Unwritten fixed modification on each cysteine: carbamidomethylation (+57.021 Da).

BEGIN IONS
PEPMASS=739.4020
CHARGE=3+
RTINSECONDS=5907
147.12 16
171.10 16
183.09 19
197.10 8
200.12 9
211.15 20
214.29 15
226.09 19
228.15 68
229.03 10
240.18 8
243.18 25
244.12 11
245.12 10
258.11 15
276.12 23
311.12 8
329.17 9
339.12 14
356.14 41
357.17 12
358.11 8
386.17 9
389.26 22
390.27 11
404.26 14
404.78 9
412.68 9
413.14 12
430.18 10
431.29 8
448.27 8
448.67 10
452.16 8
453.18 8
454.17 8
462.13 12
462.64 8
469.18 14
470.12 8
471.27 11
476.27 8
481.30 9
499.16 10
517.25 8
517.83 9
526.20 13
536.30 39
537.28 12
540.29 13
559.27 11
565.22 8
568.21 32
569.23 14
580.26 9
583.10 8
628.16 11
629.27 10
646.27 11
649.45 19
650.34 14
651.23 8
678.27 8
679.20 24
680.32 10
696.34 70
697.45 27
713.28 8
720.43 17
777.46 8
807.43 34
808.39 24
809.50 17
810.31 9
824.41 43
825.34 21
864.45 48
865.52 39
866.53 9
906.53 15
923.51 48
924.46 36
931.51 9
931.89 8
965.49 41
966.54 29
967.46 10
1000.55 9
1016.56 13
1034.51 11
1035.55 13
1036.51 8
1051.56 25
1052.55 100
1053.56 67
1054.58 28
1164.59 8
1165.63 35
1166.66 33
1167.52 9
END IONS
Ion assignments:
y1	147.12
a2	200.12
b2	228.15
y2-H2O	258.11
y2	276.12
b3-NH3	339.12
b3	356.14
b3 iso1	357.17
y3	389.26
b7²⁺	412.68
y4	536.30
y4 iso1	537.28
y5	649.45
b6-H2O	678.27
b6	696.34
b6 iso1	697.45
y6	720.43
y7	807.43
b7	824.41
b7 iso1	825.34
y8	864.45
b8	923.51
b8 iso1	924.46
y9	965.49
y9 iso1	966.54
b9-NH3 or y10-H2O	1034.51
b19²⁺ or y10-NH3	1035.55
b9	1051.56
y10	1052.55
y10 iso1	1053.56
b10	1164.59
y11	1165.63
Sequence: LNQPKDQVQISTGSALFIEK (99%)
PTMs: none; Molecular formula: C98H162N26O32; Calculated monoisotopic mass: 2215.1848 Da; Mass error: -0.3 ppm; Matched intensity: 54%; Bond coverage: 16 of 19; Protein match: Serine protease inhibitor A3N (Serpina3n, Q91WP6); Order taken from the database: L1-N2, P4-D6

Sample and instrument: Origin (species): Mus musculus. Proteins were digested with trypsin. Fragment tolerance: 0.5 m/z.